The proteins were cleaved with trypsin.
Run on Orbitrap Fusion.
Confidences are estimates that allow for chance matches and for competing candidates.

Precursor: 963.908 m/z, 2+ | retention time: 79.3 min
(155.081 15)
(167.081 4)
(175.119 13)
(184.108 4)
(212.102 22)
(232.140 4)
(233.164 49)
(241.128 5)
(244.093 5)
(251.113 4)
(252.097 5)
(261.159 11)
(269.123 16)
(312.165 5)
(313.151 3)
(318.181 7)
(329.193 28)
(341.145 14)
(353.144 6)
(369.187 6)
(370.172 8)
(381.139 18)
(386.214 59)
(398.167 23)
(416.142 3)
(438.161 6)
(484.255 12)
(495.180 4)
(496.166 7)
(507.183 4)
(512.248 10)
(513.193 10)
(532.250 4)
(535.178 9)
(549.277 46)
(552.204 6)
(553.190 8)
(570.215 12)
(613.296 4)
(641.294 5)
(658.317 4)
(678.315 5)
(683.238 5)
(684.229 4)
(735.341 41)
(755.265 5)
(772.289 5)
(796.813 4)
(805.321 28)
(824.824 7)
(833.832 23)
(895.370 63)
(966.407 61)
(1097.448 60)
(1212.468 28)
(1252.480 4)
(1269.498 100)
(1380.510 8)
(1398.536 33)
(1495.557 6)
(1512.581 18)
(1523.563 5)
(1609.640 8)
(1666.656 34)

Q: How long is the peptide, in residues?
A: Its length is 18 residues.

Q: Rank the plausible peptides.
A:
1) FIGPNEGDMAC[Carbamidomethyl]GEYGPGR (high, 99%)

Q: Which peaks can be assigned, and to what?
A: 1269.498 -> y12; 895.370 -> y8; 966.407 -> y9; 1097.448 -> y10; 386.214 -> y4; 233.164 -> a2; 549.277 -> y5; 735.341 -> y7; 1666.656 -> y16; 1398.536 -> y13; 1212.468 -> y11; 805.321 -> y15++; 329.193 -> y3; 833.832 -> y16++; 398.167 -> internal-GPNE; 212.102 -> internal-PN; 1512.581 -> y14; 269.123 -> internal-GPN; 155.081 -> internal-GP; 341.145 -> internal-PNE; 175.119 -> y1; 261.159 -> b2; 513.193 -> internal-PNEGD; 512.248 -> b5-NH3; 1609.640 -> y15; 824.824 -> y16-H2O++; 318.181 -> b3; 1495.557 -> y14-NH3; 369.187 -> y4-NH3; 678.315 -> y6; 244.093 -> internal-NE; 312.165 -> y3-NH3; 641.294 -> b6-NH3; 658.317 -> b6; 232.140 -> y2; 796.813 -> y15-NH3++; 1252.480 -> y12-NH3; 184.108 -> internal-PN-CO; 532.250 -> y5-NH3; 416.142 -> internal-NEGD

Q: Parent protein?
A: Coenzyme A biosynthesis bifunctional protein CoaBC (coaBC, Q5LWD4, Ruegeria pomeroyi), residues 147 to 164.

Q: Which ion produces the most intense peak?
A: m/z 1269.498 is assigned as y12, that is, the last 12 residues (GDMACGEYGPGR), charge 1+.

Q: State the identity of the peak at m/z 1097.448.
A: Ion y10 is the peak at m/z 1097.448: the last 10 residues (MACGEYGPGR), charge 1+.